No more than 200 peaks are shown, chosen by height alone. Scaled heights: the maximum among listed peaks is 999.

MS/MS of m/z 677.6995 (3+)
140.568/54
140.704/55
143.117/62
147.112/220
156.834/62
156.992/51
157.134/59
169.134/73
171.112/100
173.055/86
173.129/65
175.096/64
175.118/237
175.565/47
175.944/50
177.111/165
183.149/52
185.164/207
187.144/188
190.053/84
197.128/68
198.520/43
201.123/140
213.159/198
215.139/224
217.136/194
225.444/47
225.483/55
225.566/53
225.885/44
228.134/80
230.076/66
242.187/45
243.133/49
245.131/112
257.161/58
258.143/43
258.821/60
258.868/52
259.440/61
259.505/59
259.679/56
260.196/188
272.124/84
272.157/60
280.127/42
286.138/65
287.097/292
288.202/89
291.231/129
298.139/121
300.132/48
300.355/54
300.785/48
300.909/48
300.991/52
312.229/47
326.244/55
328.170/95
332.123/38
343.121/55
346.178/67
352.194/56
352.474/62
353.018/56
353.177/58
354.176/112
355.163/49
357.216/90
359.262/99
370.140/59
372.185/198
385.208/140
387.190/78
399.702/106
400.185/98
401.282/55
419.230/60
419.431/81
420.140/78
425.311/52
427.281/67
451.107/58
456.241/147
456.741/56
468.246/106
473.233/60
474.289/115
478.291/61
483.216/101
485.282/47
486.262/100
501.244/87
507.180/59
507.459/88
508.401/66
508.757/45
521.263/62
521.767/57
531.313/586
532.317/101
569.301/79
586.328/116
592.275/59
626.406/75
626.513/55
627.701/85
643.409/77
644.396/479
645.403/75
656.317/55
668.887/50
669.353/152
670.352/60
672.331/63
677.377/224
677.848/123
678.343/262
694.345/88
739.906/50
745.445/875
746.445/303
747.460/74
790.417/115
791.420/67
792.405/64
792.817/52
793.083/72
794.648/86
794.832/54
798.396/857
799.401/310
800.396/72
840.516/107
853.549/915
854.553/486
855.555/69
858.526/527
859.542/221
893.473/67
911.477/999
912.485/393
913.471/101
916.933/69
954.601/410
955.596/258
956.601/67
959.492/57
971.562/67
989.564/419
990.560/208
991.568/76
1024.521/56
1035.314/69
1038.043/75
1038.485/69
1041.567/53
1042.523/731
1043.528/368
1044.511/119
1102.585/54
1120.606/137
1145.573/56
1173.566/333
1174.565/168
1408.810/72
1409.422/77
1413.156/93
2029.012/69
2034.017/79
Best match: KGDLSPAELMMLTIGDVIK (prob. 99%)
Elemental formula: C89H155N21O28S2
Error: -1.2 ppm
Intensity explained: 53%
Cleavages seen: 12 of 18
Protein: Elongator complex protein 3 (ELP3, Q9H9T3)
Position in protein: 6-24
Precursor neutral mass: 2030.077 Da
Peak assignments:
911.48 b9+
745.45 y7+
798.40 b8+
1042.52 b10+
531.31 y5+
858.53 y8+
644.40 y6+
989.56 y9+
912.49 b9+ iso1
1043.53 b10+ iso1
1173.57 b11+
799.40 b8+ iso1
746.45 y7+ iso1
215.14 internal-LT
147.11 y1+
990.56 y9+ iso1
185.16 internal-VI-CO
213.16 internal-VI
217.14 internal-LM-CO
260.20 y2+
187.14 internal-LT-CO
1174.57 b11+ iso1
669.35 b7+
456.24 b9++
201.12 internal-LS
385.21 internal-IGDV
1120.61 y10+
298.14 internal-PAE
474.29 y4+
245.13 internal-LM
840.52 y8-H2O+
399.70 b8++
532.32 y5+ iso1
171.11 internal-IG
359.26 y3+
328.17 internal-MLT-H2O
694.35 b13++
272.12 internal-GDV
991.57 y9+ iso2
645.40 y6+ iso1
197.13 internal-LT-H2O
346.18 internal-MLT
971.56 y9-H2O+
893.47 b9-H2O+
173.13 internal-LS-CO
286.14 internal-GDL
143.12 internal-IG-CO
670.35 b7+ iso1
272.16 internal-TIG
1024.52 b10-H2O+
456.74 b9++ iso1
1102.59 y10-H2O+
243.13 internal-EL
242.19 y2-H2O+
280.13 internal-PAE-H2O
Further peaks fit a co-eluting peptide: DGGGLTPLELLLR (2+), giving b2+ 173.06, y1+ 175.12, b3+ 230.08, b4+ 287.10, y2+ 288.20, y5+ 643.41, y7+ 853.55, y8+ 954.60

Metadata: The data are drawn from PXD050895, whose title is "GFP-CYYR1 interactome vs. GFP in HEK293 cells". Sample organism: Homo sapiens. The study asks which proteins interact with the previously uncharacterised protein CYYR1. HEK293 cells were transfected with GFP-CYYR1 or GFP alone, and lysates were purified on GFP-Trap resin and compared by label-free quantitative proteomics, with five biological replicates per condition. Recorded for this sample: strain: HEK293; material: cell lysate; extract: GFP-Trap affinity pull-down. Proteolysis was carried out with trypsin. Peptides were fragmented with HCD and the spectra were recorded on Q Exactive HF-X.